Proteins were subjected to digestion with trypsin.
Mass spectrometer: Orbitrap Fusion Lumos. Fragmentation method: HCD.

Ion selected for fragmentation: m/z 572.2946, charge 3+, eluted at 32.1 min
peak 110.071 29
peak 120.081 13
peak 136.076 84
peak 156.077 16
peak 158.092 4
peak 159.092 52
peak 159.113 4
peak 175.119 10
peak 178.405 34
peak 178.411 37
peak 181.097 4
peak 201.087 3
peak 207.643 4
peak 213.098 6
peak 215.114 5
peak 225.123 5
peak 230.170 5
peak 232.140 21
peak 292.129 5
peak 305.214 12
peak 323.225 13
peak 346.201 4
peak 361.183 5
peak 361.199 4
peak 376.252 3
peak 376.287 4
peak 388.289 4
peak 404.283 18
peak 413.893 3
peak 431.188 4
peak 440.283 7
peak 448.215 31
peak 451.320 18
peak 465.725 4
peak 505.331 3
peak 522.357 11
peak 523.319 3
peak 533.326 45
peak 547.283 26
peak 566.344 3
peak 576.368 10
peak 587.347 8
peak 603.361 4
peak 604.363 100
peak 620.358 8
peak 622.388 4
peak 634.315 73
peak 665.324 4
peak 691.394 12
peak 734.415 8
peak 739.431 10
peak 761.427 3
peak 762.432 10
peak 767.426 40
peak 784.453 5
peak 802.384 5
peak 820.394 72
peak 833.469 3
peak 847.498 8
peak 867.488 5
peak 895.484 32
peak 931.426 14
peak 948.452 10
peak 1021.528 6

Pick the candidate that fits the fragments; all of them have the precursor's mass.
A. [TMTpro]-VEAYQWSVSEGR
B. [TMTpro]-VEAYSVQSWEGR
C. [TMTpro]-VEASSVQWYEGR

It is A, [TMTpro]-VEAYQWSVSEGR.

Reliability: 0.99
Peaks accounted for: 136.076 -> Y immonium; 158.092 -> y1-NH3+; 159.092 -> W immonium; 175.119 -> y1+; 181.097 -> y3++; 201.087 -> int. EA; 215.114 -> y2-NH3+; 232.140 -> y2+; 292.129 -> int. YQ; 305.214 -> cleaved tag; 361.183 -> y3+; 376.287 -> a1+; 404.283 -> b1+; 431.188 -> y4-NH3+; 448.215 -> y4+; 465.725 -> y8-H2O++; 505.331 -> a2+; 533.326 -> b2+; 547.283 -> y5+; 576.368 -> a3+; 604.363 -> b3+; 634.315 -> y6+; 739.431 -> a4+; 767.426 -> b4+; 802.384 -> y7-H2O+; 820.394 -> y7+; 867.488 -> a5+; 895.484 -> b5+; 931.426 -> y8-NH3+; 948.452 -> y8+